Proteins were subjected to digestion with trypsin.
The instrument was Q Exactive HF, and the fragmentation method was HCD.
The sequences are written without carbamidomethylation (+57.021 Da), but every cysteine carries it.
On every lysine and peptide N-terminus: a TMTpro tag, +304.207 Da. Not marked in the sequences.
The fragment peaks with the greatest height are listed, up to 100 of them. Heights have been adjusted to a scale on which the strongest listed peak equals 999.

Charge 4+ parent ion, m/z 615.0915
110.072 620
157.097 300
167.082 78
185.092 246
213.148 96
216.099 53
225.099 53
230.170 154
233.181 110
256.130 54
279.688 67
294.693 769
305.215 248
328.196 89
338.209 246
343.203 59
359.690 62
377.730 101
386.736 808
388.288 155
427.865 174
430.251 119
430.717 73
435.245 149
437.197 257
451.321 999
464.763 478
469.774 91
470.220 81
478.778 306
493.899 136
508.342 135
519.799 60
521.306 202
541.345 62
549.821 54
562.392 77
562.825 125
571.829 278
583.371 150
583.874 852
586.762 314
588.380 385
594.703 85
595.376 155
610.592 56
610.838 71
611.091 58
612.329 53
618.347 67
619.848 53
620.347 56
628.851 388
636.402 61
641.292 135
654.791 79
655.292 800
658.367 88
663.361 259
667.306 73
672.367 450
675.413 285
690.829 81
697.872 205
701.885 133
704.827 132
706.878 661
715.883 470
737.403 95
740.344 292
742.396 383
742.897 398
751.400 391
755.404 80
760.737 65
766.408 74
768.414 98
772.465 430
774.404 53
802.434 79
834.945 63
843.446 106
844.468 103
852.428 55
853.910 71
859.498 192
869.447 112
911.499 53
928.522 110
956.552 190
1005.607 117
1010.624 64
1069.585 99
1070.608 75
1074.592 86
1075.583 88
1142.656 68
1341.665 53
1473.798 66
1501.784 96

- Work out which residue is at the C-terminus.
  The residue is lysine (K).

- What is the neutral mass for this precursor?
  Using (m/z − 1.00728) × 4, the mass is 2456.337 Da.

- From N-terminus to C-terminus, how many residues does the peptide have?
  18 residues in total.

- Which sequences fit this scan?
  PRPSADLTNSSAPSPSHK
Probability: 0.99
Lower-ranked matches: -

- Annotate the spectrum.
  y1 (451.32), y2 (588.38), y2^2 (294.69), y3 (675.41), y3^2 (338.21), y4 (772.47), y4^2 (386.74), y5 (859.50), y5^2 (430.25), y6 (956.55), y6^2 (478.78), y7^3 (343.20), b2^2 (279.69), b6 (928.52), b6^2 (464.76), b7^2 (521.31), b8 (1142.66), b8^2 (571.83), b9^2 (628.85), b10^2 (672.37), b11^2 (715.88), b12 (1501.78), b12^2 (751.40), b14^2 (843.45), y4-H2O^2 (377.73), y6-H2O^2 (469.77), b2-NH3 (541.35), b6-NH3 (911.50), b8-H2O^2 (562.83), b9-H2O^2 (619.85), b10-H2O^2 (663.36), b11-H2O^2 (706.88), b12-H2O^2 (742.40), a12 (1473.80), precursor-H2O^4 (610.59), precursor-NH3^4 (610.84), PS-CO internal (157.10), PS-H2O internal (167.08), PS internal (185.09), TN internal (216.10), SH internal (225.10), PSA internal (256.13), H immonium (110.07), cleaved tag (305.22), precursor-NH3^4 13C (611.09), b9-H2O^2 13C (620.35), b12-H2O^2 13C (742.90)

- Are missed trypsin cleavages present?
  The peptide contains none.

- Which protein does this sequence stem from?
  Serine/threonine-protein kinase MARK2 (MARK2, Q7KZI7), residues 377 to 394.

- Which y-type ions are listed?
  y1, y2, y3, y4, y5, y6 and y7.